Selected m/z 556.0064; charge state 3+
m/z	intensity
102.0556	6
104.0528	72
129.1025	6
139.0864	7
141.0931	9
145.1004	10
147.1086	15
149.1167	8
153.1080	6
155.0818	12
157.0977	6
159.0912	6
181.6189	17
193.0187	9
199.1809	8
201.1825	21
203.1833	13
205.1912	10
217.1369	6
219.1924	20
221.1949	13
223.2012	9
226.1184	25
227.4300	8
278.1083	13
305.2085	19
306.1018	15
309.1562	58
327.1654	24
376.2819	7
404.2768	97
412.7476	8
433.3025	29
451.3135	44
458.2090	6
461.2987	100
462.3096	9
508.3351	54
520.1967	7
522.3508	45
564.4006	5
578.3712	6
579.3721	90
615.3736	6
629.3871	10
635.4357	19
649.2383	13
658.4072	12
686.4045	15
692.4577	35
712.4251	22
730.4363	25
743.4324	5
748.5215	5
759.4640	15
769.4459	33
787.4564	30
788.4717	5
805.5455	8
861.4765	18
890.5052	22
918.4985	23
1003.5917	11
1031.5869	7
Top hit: [iTRAQ8plex]-VPGATM[Carbamidomethyl]LLAK[iTRAQ8plex]
Assignment confidence: 0.30
Explained peaks:
451.31	y1
522.35	y2
635.44	y3
748.52	y4
404.28	b1
629.39	b4
730.44	b5
918.50	b6
1031.59	b7
433.30	y1-H2O
712.43	b5-H2O
376.28	a1
890.51	a6
1003.59	a7
226.12	int PGA
327.17	int PGAT
104.05	Imm-M
305.21	intact tag

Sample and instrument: Biological source: Capra hircus. The study compares ovarian protein abundance between prepubertal and pubertal goats of an indigenous breed to find proteins linked to puberty onset. Left ovaries from three prepubertal and three pubertal goats were labelled with iTRAQ, pooled and analysed together by LC-MS/MS. Sample conditions: strain: Anhui white goat; material: ovary; itraq mix: prepubertal and pubertal ovaries. Enzyme: trypsin. Measured on Q Exactive HF.